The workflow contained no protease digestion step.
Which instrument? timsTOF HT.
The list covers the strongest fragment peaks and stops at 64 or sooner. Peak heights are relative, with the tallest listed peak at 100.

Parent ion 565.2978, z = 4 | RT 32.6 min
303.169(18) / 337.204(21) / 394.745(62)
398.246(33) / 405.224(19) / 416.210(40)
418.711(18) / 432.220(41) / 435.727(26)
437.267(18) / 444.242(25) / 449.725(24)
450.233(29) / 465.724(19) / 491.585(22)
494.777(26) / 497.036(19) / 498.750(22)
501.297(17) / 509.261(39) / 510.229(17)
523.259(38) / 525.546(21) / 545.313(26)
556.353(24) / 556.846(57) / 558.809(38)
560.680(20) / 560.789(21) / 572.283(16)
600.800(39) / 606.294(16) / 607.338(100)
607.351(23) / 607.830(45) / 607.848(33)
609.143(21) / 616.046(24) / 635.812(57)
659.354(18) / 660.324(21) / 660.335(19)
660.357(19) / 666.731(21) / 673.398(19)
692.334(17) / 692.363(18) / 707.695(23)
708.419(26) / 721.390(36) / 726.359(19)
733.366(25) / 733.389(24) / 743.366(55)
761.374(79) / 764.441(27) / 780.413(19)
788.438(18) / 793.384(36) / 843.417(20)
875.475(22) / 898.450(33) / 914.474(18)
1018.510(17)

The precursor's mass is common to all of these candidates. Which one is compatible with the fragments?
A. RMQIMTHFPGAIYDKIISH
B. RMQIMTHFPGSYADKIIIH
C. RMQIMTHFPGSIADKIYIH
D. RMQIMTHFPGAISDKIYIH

Choice D, RMQIMTHFPGAISDKIYIH. The matched b and y ions number 13 for A, 9 for B, 15 for C and 19 for D.

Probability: 99%
Labelled peaks: 432.22 [y3]; 545.31 [y4]; 673.40 [y5]; 337.20 [y5++]; 788.44 [y6]; 875.48 [y7]; 494.78 [y8++]; 558.81 [y10++]; 607.34 [y11++]; 405.22 [y11+++]; 416.21 [b3]; 660.34 [b5]; 761.37 [b6]; 898.45 [b7]; 449.73 [b7++]; 523.26 [b8++]; 635.81 [b11++]; 692.36 [b12++]; 793.38 [b14++]; 743.37 [b6-H2O]; 733.39 [a6]; 560.79 [parent-H2O++++]